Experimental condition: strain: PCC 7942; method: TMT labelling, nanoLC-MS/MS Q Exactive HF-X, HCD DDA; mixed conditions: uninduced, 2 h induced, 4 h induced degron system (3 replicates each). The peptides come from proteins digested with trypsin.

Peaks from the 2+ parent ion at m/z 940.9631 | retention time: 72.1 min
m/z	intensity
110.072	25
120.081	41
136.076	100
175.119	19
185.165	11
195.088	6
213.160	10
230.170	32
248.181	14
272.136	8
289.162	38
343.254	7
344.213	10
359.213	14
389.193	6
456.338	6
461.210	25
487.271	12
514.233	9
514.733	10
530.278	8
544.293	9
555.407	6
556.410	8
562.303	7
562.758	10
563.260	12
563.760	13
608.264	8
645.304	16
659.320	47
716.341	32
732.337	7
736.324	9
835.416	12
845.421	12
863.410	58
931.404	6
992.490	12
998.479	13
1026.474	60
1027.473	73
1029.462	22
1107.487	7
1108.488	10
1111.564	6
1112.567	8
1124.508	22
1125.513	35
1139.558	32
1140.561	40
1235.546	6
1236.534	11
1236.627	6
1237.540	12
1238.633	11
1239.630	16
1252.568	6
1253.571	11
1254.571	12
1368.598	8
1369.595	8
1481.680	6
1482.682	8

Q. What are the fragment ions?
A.
- y1, 175.119
- y2, 289.162
- y4, 461.210
- y11, 1236.627
- b1, 344.213
- b3, 530.278
- b4, 645.304
- b5, 732.337
- b6, 845.421
- b7, 992.490
- y2-NH3, 272.136
- F immonium, 120.081
- tag ion, 230.170

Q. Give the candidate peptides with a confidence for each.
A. [TMT6plex]-NADDSLFISLDGDNR - 0.99

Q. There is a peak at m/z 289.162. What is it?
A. Ion y2 is the peak at m/z 289.162: the last 2 residues (NR), charge 1+.

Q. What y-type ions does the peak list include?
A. y1, y2, y4 and y11.

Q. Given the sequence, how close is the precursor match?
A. theoretical_mz=940.9630; error=+0.1 ppm.